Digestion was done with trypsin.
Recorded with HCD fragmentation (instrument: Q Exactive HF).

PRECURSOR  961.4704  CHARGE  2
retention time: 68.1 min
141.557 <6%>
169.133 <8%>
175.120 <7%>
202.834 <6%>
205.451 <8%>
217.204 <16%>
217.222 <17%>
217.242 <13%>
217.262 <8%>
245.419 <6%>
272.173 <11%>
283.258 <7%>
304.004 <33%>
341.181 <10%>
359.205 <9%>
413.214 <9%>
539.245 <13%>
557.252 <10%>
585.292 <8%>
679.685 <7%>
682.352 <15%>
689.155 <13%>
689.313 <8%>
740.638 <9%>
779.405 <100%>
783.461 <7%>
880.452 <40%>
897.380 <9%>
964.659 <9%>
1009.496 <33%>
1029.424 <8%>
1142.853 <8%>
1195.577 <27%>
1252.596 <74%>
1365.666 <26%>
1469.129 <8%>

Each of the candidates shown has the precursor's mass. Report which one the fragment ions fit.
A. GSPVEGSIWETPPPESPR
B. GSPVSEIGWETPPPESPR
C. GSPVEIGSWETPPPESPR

Choose B, GSPVSEIGWETPPPESPR. Looking at matched b and y ions, we get 10 for A, 13 for B and 10 for C.

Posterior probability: 0.99
Peak annotations: 779.405: y7; 1252.596: y11; 880.452: y8; 1009.496: y9; 1195.577: y10; 1365.666: y12; 682.352: y6; 539.245: b6-H2O; 272.173: y2; 341.181: b4; 557.252: b6; 359.205: y3; 585.292: y5; 175.120: y1